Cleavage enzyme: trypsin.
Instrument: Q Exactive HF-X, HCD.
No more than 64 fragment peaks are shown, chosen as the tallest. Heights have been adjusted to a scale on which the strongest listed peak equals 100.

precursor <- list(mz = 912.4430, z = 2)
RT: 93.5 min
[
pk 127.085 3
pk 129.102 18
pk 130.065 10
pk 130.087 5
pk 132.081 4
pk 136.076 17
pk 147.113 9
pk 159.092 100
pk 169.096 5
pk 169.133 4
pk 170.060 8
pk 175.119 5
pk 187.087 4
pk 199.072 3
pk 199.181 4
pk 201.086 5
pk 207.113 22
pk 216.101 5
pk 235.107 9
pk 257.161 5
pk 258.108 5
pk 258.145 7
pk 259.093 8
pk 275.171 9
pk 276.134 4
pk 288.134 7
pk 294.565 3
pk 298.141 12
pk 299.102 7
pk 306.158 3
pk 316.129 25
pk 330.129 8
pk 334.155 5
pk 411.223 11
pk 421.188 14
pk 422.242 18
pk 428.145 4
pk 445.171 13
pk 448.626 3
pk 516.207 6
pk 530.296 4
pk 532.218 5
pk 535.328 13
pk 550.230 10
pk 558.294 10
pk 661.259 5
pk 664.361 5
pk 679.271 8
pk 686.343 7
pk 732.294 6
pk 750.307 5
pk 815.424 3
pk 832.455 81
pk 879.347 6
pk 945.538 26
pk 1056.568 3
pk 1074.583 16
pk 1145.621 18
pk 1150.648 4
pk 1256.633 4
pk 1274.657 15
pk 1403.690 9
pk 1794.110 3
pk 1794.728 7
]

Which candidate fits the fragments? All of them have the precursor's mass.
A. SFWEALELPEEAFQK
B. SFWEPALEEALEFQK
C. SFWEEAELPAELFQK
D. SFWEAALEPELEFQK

C, SFWEEAELPAELFQK. Matched b and y ions stand at 8 for A, 9 for B, 17 for C and 9 for D.

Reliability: 99%
Annotated peaks:
147.11: y1
275.17: y2
422.24: y3
535.33: y4
664.36: y5
832.46: y7
945.54: y8
1074.58: y9
1145.62: y10
1274.66: y11
1403.69: y12
235.11: b2
421.19: b3
550.23: b4
679.27: b5
750.31: b6
879.35: b7
129.10: y1-H2O
130.09: y1-NH3
257.16: y2-H2O
258.15: y2-NH3
815.42: y7-NH3
1056.57: y9-H2O
532.22: b4-H2O
661.26: b5-H2O
732.29: b6-H2O
207.11: a2
169.10: PA internal
201.09: EA internal
259.09: EE internal
276.13: FQ internal
288.13: WE-CO internal
298.14: PAE internal
306.16: FW-CO internal
316.13: WE internal
330.13: EEA internal
334.16: FW internal
411.22: AELP internal
445.17: WEE internal
516.21: WEEA internal
558.29: PAELF internal
159.09: immonium W